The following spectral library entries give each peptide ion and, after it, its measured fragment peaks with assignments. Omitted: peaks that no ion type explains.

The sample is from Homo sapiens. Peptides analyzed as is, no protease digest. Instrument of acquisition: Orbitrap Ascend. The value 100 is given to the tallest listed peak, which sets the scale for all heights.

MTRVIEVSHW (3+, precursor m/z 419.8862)
1) 110.071 [64] "imm H"
2) 159.092 [24] "imm W"
3) 205.098 [14] "y1+"
4) 324.146 [8] "y2-H2O+"
5) 342.156 [38] "y2+"
6) 389.196 [25] "b3+"
7) 429.188 [24] "y3+"
8) 488.265 [23] "b4+"
9) 528.257 [18] "y4+"
10) 554.797 [10] "y9-H2O++"
11) 573.353 [27] "a5+"
12) 601.352 [11] "b5+"
13) 657.299 [24] "y5+"
14) 730.394 [14] "b6+"
15) 1126.600 [100] "y9+"
Assignment confidence: secure

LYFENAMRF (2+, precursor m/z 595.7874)
1) 120.081 [48] "imm F"
2) 136.076 [68] "imm Y"
3) 166.087 [10] "y1+"
4) 249.124 [5] "internal FE-CO"
5) 249.160 [34] "a2+"
6) 277.119 [3] "internal FE"
7) 277.155 [10] "b2+"
8) 322.187 [3] "y2+"
9) 449.202 [3] "y7-NH3++"
10) 453.227 [3] "y3+"
11) 457.715 [2] "y7++"
12) 524.264 [5] "y4+"
13) 638.308 [20] "y5+"
14) 650.287 [4] "b5-NH3+"
15) 749.342 [3] "y6-H2O+"
16) 767.351 [31] "y6+"
17) 914.419 [100] "y7+"
18) 1077.483 [17] "y8+"
Assignment confidence: secure

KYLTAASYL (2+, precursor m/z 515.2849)
1) 132.102 [28] "y1+"
2) 136.076 [100] "imm Y"
3) 295.166 [22] "y2+"
4) 387.240 [8] "b3-H2O+"
5) 405.250 [6] "b3+"
6) 577.334 [12] "b5+"
7) 648.373 [17] "b6+"
8) 717.393 [35] "b7-H2O+"
9) 735.406 [57] "b7+"
10) 870.476 [9] "a8+"
11) 880.463 [22] "b8-H2O+"
12) 898.468 [51] "b8+"
Assignment confidence: secure